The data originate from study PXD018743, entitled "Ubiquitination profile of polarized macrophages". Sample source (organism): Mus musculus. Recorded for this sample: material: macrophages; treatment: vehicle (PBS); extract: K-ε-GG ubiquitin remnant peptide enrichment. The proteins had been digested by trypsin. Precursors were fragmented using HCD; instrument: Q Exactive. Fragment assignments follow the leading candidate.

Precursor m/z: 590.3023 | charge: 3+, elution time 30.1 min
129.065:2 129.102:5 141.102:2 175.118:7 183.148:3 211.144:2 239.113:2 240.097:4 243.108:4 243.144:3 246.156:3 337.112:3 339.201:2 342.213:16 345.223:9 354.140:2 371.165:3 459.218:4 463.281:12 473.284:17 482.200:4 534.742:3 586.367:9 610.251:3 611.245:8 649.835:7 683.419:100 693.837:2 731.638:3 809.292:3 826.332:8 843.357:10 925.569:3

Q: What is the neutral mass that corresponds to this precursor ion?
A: It is 1767.885 Da, since (m/z − 1.00728) × 3 gives that value.

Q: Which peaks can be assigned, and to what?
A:
y1+ 175.118
y2+ 246.156
y3+ 345.223
y4+ 473.284
y5+ 586.367
y6+ 683.419
y6++ 342.213
y7++ 463.281
b3+ 371.165
b2-H2O+ 239.113
b2-NH3+ 240.097
b3-NH3+ 354.140
b4-NH3+ 482.200
b5-H2O+ 610.251
b5-NH3+ 611.245
b7-H2O+ 826.332
b8-H2O++ 534.742
int. PL-CO 183.148
int. PL 211.144
int. QN 243.108
int. PLQ 339.201
int. SEK[GG] 459.218

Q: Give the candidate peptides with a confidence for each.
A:
1. QQNQESEK[GG]PLQVAR (0.99)

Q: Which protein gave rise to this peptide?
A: Myeloid differentiation primary response protein MyD88 (Myd88, P22366), residues 120 to 133.

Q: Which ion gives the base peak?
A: The ion at m/z 683.419 is y6+, corresponding to the last 6 residues (PLQVAR), charge 1+.

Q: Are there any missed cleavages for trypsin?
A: There are none.

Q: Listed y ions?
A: y1, y2, y3, y4, y5, y6 and y7.